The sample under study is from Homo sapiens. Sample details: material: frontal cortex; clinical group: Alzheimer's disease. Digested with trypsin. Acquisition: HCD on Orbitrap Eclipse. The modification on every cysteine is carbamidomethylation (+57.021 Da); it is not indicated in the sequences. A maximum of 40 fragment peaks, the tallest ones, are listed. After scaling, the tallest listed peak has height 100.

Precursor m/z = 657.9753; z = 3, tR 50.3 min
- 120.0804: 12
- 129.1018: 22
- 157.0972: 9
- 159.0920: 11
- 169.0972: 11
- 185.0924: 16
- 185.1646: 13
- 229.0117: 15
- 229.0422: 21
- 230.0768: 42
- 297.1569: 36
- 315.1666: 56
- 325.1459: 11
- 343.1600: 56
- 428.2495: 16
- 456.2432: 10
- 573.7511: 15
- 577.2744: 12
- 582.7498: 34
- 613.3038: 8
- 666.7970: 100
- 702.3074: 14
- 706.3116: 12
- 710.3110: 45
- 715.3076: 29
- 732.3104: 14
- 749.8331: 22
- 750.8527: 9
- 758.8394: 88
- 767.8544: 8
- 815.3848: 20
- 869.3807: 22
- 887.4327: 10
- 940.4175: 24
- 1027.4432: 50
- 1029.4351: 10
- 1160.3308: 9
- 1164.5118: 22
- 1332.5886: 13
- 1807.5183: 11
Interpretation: GN[Deamidated]GLIPSPAHSAHCSFYR [95%]
Modified residues: deamidation on N2 | Formula: C86H126N26O26S | Theoretical neutral mass: 1970.9057 Da | Share of listed intensity explained: 75% | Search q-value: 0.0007 | Protein match: Serine/threonine-protein kinase DCLK2 (DCLK2, Q8N568) | Position in protein: 41-58 | Species: Homo sapiens | Order not shown by the fragments: G1-G3, P8-A9, C14-R18
Fragment matches: imm(F) = 120.0804; int PS-CO = 157.0972; int PA = 169.0972; int PS = 185.0924; b3 = 230.0768; a4 = 315.1666; b4-H2O = 325.1459; b4 = 343.1600; a5 = 428.2495; b5 = 456.2432; y9-H2O++ = 573.7511; int PSPAHS = 577.2744; y9++ = 582.7498; y11++ = 666.7970; y12++ = 710.3110; y5 = 732.3104; y13-H2O++ = 749.8331; y13++ = 758.8394; y14++ = 815.3848; y6 = 869.3807; y7 = 940.4175; y8 = 1027.4432; y9 = 1164.5118; y11 = 1332.5886